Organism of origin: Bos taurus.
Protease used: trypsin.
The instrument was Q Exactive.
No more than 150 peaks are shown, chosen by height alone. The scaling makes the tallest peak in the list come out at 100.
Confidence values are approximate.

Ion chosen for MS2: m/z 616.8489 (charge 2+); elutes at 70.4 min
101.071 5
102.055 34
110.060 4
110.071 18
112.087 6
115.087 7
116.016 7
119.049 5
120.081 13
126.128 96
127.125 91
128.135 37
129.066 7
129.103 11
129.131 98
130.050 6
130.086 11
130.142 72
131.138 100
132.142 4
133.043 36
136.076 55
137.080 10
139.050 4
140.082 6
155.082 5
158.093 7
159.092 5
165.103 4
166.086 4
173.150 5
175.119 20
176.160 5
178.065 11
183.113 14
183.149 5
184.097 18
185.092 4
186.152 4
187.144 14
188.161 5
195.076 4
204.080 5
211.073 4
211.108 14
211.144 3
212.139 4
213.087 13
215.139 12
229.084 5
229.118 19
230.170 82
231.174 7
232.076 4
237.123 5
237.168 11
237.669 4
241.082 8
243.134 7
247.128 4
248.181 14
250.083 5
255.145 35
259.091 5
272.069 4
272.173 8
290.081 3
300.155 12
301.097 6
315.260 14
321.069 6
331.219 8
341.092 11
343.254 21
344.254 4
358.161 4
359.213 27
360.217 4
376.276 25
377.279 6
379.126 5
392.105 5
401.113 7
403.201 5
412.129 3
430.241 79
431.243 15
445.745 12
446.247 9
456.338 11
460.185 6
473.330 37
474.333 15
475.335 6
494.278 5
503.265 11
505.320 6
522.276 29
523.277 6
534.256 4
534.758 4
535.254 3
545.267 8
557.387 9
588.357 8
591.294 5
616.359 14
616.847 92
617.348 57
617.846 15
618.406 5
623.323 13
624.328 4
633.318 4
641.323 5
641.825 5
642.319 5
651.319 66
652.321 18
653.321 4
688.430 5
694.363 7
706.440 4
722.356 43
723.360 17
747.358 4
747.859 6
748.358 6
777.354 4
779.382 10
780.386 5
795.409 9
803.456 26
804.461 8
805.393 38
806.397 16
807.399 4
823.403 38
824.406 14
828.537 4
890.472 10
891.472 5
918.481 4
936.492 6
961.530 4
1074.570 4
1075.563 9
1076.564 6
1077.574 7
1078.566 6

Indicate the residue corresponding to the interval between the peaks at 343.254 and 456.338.
The peaks are 113.084 apart, matching leucine or isoleucine (L/I) with residue mass 113.084.

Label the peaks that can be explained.
175.119 = y(1)+; 272.173 = y(2)+; 430.241 = y(4)+; 545.267 = y(5)+; 777.354 = y(7)+; 343.254 = b(1)+; 456.338 = b(2)+; 557.387 = b(3)+; 688.430 = b(4)+; 803.456 = b(5)+; 961.530 = b(7)+; 158.093 = y(1)-NH3+; 255.145 = y(2)-NH3+; 315.260 = a(1)+; 616.847 = p++; 112.087 = immonium R-NH3; 230.170 = cleaved tag; 126.128 = tag reporter; 127.125 = tag reporter; 128.135 = tag reporter; 129.131 = tag reporter; 130.142 = tag reporter; 131.138 = tag reporter; 132.142 = tag reporter 13C; 231.174 = cleaved tag 13C; 344.254 = b(1)+ 13C; 431.243 = y(4)+ 13C; 617.348 = p++ 13C; 617.846 = p++ 13C2; 804.461 = b(5)+ 13C

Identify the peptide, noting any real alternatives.
1. (+229.16)-LLTMN(+0.98)SAPR [very strong, 99%]

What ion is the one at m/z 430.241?
Ion: y(4)+. m/z: 430.241. Corresponds to the last 4 residues (SAPR), charge 1+.

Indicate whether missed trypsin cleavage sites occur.
No missed cleavages.